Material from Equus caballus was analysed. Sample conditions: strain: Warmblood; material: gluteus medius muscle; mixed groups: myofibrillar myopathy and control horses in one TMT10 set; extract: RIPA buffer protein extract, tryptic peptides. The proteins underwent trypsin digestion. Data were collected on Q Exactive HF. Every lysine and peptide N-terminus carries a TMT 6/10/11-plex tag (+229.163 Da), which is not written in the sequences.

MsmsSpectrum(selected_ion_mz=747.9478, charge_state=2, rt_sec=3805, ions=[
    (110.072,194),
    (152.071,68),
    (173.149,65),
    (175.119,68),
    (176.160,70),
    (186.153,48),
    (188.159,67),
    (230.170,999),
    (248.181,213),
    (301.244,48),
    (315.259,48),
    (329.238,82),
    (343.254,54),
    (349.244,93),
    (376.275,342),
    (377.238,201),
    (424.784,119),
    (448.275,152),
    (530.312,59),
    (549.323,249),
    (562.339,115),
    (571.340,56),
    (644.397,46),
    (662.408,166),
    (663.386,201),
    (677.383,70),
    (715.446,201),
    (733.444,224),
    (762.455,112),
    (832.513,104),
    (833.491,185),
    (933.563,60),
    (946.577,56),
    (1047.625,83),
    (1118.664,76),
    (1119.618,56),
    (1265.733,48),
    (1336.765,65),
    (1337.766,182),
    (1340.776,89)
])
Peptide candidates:
* AFTLNETLK, high, 90%
* FATLNETLK, very low, 5%
The order of two neighbouring residues is in doubt.
Modified residues: only the fixed ones
Calculated monoisotopic mass: 1493.8859 Da
Explained intensity: 43%
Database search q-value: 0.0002
From protein: Zinc finger and BTB domain-containing protein 38 (ZBTB38, F6T1D0)
Location: 1075-1083
Taxon: Equus caballus
Precursor neutral mass: 1493.881 Da
Assignments (first sequence): 230.170 [whole tag], 376.275 [y1], 448.275 [b2], 549.323 [b3], 644.397 [b4-H2O], 662.408 [b4], 833.491 [y5], 946.577 [y6], 1047.625 [y7], 1119.618 [b8]